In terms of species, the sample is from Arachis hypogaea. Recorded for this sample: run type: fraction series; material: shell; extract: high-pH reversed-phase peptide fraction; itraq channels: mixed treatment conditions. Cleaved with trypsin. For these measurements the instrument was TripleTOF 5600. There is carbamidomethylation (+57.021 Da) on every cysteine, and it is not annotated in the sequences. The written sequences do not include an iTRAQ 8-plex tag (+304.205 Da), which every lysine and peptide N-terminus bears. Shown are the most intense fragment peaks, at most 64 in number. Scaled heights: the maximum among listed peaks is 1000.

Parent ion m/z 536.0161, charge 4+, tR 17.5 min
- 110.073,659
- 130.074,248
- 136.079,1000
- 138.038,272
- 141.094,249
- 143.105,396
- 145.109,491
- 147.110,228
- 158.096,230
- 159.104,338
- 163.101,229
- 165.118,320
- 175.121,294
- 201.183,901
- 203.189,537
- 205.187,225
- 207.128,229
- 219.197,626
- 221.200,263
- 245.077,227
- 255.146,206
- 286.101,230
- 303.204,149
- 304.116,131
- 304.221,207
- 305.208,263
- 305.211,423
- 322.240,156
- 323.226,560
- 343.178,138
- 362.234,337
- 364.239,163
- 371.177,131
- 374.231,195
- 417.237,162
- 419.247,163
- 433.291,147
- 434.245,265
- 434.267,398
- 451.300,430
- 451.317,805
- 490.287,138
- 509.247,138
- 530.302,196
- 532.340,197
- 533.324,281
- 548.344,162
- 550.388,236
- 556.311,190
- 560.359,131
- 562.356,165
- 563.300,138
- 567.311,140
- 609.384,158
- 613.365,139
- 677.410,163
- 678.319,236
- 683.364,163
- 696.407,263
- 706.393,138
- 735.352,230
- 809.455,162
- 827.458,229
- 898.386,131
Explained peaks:
451.32 y1+
609.38 y3+
696.41 y4+
827.46 y5+
563.30 b2+
678.32 b3+
735.35 b4+
809.46 y5-H2O+
305.21 whole tag
Top candidate: EEN(deam)GYTDSIMSGTK
ID confidence: leaning, 70%
Also possible: something else (doubtful, 30%)
Precursor neutral mass: 2140.035 Da